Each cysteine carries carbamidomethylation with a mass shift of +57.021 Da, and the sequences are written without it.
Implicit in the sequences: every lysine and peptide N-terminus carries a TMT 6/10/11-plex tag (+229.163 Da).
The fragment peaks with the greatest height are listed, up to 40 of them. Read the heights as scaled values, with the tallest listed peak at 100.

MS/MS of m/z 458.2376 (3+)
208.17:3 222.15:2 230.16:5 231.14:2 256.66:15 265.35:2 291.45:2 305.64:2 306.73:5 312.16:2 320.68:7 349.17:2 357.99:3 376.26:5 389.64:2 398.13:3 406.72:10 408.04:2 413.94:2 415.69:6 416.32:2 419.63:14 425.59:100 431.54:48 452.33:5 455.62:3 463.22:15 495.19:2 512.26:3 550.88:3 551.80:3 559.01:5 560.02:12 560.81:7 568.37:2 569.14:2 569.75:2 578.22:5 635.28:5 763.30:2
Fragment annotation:
| m/z | ion |
|---|---|
| 376.26 | y1 +K |
| 463.22 | y2 +S |
| 578.22 | y3 +D |
| 635.28 | y4 +G |
| 763.30 | y5 +Q |
| 398.13 | b5++ |
| 455.62 | b6++ +D |
| 512.26 | b3-H3PO4 |
| 256.66 | b3-H3PO4++ |
| 320.68 | b4-H3PO4++ |
| 349.17 | b5-H3PO4++ |
| 406.72 | b6-H3PO4++ |
| 425.59 | prec-H3PO4+++ |
Match: RGS[Phospho]QGDSK (very strong)
PTMs: phosphorylation on S3
Error: -0.3 ppm
Explained intensity: 55%
Species: Homo sapiens
Measured neutral mass: 1371.691 Da

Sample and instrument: The origin of the sample is Homo sapiens. Conditions of this sample: material: liver biopsy; clinical group: chronic hepatitis C virus infection; treatment: before and after direct-acting antiviral therapy mixed in TMT plex. The instrument was Orbitrap Fusion. Fragment m/z values are accurate only to about 0.5.